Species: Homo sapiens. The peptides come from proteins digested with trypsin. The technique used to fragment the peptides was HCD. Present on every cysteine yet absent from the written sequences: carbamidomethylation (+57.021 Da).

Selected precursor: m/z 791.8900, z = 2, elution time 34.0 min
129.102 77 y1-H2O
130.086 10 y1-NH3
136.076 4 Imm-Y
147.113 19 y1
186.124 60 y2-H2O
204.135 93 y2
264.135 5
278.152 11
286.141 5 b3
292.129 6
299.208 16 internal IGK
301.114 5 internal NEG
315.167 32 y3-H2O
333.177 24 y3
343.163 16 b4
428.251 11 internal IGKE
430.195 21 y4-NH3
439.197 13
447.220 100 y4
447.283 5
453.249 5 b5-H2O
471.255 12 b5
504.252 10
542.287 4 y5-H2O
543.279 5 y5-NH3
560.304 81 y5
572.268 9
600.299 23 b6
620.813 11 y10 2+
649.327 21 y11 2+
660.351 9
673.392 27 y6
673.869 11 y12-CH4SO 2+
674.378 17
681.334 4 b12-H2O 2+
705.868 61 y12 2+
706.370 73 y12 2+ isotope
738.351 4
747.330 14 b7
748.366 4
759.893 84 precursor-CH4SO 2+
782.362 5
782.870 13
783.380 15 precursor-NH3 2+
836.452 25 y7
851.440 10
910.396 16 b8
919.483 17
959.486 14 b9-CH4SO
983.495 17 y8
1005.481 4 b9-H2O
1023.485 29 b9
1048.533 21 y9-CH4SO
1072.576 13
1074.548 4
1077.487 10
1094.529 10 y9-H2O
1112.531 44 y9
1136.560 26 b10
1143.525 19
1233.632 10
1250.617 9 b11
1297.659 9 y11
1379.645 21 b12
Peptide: GDIGKEM(ox)YIINEGK, probability 0.99
Chemical formula: C68H111N17O24S
Precursor error: -3.4 ppm
Intensity explained: 86%
Cleavages seen: 12 of 13
Source protein: Cyclic nucleotide-gated channel alpha-3 (CNGA3, Q16281)
Position in protein: 513-526
Order not fixed by the main ion series: G1-D2